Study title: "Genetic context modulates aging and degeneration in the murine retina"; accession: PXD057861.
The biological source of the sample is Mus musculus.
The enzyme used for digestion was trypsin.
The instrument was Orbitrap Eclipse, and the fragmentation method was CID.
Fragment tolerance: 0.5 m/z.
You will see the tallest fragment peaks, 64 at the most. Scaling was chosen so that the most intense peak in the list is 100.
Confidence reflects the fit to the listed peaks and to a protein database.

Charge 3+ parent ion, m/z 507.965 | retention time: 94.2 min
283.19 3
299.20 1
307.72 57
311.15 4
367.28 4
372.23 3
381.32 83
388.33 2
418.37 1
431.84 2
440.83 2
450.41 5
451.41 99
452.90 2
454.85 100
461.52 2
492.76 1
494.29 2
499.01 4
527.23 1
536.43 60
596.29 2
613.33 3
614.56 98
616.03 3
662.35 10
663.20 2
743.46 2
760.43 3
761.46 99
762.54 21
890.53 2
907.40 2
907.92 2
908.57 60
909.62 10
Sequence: [TMTpro]-IEDVFYK[TMTpro], probability 0.99
Modifications: a TMTpro tag on the N-terminus and a TMTpro tag on K7 | Monoisotopic mass: 1520.8736 Da | Cleavages seen: 5 of 6 | Species: Mus musculus | Measured neutral mass: 1520.873 Da | Residues whose order the peaks leave open: E2-D3
Annotation:
* 454.85 = b5++
* 451.41 = y1
* 761.46 = y3 or b4
* 614.56 = y2
* 381.32 = b4++
* 908.57 = b5
* 536.43 = b6++
* 307.72 = y2++
* 909.62 = b5 isotope
* 662.35 = b3
* 663.20 = b3 isotope
* 418.37 = b1